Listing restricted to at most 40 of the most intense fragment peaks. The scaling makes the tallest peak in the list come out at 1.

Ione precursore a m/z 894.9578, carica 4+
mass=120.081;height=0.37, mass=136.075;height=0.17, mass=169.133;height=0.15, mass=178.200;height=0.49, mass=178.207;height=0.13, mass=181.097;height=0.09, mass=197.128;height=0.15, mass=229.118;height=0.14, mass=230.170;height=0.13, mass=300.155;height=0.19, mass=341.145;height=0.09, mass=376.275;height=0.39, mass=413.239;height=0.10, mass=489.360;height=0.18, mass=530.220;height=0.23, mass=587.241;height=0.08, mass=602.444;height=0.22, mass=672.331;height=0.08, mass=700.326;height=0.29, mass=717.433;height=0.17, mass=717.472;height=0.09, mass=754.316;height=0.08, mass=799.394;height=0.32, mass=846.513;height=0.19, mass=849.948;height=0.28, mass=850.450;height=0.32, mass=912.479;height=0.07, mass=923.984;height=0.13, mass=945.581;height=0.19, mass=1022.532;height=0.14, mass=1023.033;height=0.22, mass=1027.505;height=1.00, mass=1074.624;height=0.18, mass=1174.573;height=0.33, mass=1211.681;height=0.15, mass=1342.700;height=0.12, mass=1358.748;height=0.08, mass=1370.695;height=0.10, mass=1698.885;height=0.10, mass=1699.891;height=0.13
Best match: REEDGIVLDFPVYPTFPQDFHEVEDLIK(tmt) (0.99)
Calculated mass: 3575.8027 Da | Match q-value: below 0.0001 | Protein: Phenazine biosynthesis-like domain-containing protein 2 (Pbld2, Q9CXN7) | Location: 114-141 | Organism: Mus musculus
Fragment assignments:
mass=120.081;height=0.37 (immonium F), mass=136.075;height=0.17 (immonium Y), mass=169.133;height=0.15 (internal PV-CO), mass=178.200;height=0.49 (n/a), mass=178.207;height=0.13 (n/a), mass=181.097;height=0.09 (n/a), mass=197.128;height=0.15 (internal PV), mass=229.118;height=0.14 (internal LD), mass=230.170;height=0.13 (cleaved tag), mass=300.155;height=0.19 (n/a), mass=341.145;height=0.09 (internal PQD), mass=376.275;height=0.39 (y1), mass=413.239;height=0.10 (n/a), mass=489.360;height=0.18 (y2), mass=530.220;height=0.23 (b4), mass=587.241;height=0.08 (b5), mass=602.444;height=0.22 (y3), mass=672.331;height=0.08 (a6), mass=700.326;height=0.29 (b6), mass=717.433;height=0.17 (n/a), mass=717.472;height=0.09 (y4), mass=754.316;height=0.08 (internal PQDFHE), mass=799.394;height=0.32 (b7), mass=846.513;height=0.19 (y5), mass=849.948;height=0.28 (y12²⁺), mass=850.450;height=0.32 (y12²⁺ M+1), mass=912.479;height=0.07 (b8), mass=923.984;height=0.13 (n/a), mass=945.581;height=0.19 (y6), mass=1022.532;height=0.14 (y15²⁺), mass=1023.033;height=0.22 (y15²⁺ M+1), mass=1027.505;height=1.00 (b9), mass=1074.624;height=0.18 (y7), mass=1174.573;height=0.33 (b10), mass=1211.681;height=0.15 (y8), mass=1342.700;height=0.12 (a12), mass=1358.748;height=0.08 (y9), mass=1370.695;height=0.10 (b12), mass=1698.885;height=0.10 (y12), mass=1699.891;height=0.13 (y12 M+1)

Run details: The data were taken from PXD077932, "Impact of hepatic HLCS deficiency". Organism of origin: Mus musculus. Sample conditions: run type: fraction series; material: liver; genotype: Hlcs floxed; time: 24 h fasted; tmt mix: eGFP-injected control and iCre-injected Hlcs liver knockout; fraction: 14. Protease used: trypsin. These are HCD spectra acquired on Orbitrap Fusion Lumos.